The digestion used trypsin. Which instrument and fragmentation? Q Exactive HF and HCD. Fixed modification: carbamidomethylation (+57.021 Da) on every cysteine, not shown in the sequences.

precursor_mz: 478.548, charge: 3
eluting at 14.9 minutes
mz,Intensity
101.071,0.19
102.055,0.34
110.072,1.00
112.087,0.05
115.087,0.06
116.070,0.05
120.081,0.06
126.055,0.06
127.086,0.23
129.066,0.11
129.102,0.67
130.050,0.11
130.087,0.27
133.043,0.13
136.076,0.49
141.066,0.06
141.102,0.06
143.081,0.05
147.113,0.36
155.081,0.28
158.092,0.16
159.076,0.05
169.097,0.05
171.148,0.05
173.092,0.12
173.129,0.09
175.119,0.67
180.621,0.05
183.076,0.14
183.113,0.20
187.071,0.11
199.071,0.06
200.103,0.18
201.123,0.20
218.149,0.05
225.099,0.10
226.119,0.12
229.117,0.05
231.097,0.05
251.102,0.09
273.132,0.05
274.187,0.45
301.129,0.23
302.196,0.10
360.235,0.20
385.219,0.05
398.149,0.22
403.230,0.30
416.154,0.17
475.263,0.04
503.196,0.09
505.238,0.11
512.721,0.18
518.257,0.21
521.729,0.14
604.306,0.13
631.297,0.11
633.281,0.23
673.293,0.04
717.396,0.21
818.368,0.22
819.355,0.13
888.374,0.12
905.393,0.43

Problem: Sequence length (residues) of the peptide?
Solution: Its length is 12 residues.

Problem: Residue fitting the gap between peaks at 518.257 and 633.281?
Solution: Peak-to-peak difference 115.024; matches aspartate (D), residue mass 115.027.

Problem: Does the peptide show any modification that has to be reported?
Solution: Negative.

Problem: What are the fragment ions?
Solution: 175.119 [y_1] | 274.187 [y_2] | 403.230 [y_3] | 518.257 [y_4] | 633.281 [y_5] | 818.368 [y_7] | 905.393 [y_8] | 521.729 [y_9 2+] | 229.117 [b_2] | 673.293 [b_6] | 158.092 [y_1-NH3] | 385.219 [y_3-H2O] | 888.374 [y_8-NH3] | 512.721 [y_9-H2O 2+] | 201.123 [a_2] | 225.099 [HS internal] | 273.132 [YH-CO internal] | 301.129 [YH internal] | 416.154 [DYH internal] | 101.071 [imm. Q] | 102.055 [imm. E] | 110.072 [imm. H] | 112.087 [imm. R-NH3] | 136.076 [imm. Y]

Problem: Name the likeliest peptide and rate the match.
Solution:
- LDYHSGQDDEVR 0.99

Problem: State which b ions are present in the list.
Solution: b2 and b6.

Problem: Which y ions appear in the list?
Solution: y1, y2, y3, y4, y5, y7, y8 and y9.